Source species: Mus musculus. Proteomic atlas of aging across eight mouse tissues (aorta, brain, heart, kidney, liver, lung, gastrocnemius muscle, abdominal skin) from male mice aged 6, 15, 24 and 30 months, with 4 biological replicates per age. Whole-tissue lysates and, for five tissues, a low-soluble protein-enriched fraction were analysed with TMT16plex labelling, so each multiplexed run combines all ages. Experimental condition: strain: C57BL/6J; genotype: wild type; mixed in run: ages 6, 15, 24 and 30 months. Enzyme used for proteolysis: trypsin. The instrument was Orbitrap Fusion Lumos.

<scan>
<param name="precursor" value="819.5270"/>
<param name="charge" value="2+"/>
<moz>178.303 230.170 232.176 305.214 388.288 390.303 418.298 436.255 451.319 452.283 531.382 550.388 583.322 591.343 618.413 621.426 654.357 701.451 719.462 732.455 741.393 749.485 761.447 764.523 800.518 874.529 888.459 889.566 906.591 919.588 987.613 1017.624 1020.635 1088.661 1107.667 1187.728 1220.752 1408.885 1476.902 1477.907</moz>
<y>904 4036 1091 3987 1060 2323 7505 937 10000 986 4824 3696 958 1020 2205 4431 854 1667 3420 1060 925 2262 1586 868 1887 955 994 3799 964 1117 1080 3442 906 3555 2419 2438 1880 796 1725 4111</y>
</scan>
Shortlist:
- [TMTpro]-LLSTVAQAVK[TMTpro] (prob. 0.99)
PTMs: a TMTpro tag on the N-terminus and a TMTpro tag on K10 | Precursor error: +1.3 ppm | Matched intensity: 73% | Bonds covered: 8 of 9 | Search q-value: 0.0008 | Measured neutral mass: 1637.039 Da | Order not fixed by the main ion series: V5-A6
Annotation: 305.214 [intact tag] | 390.303 [a1] | 418.298 [b1] | 451.319 [y1] | 531.382 [b2] | 550.388 [y2] | 618.413 [b3] | 621.426 [y3] | 701.451 [b4-H2O] | 719.462 [b4] | 732.455 [y4-NH3] | 749.485 [y4] | 800.518 [b5-H2O] | 889.566 [b6] | 919.588 [y6] | 1017.624 [b7] | 1020.635 [y7] | 1088.661 [b8] | 1107.667 [y8] | 1187.728 [b9] | 1220.752 [y9]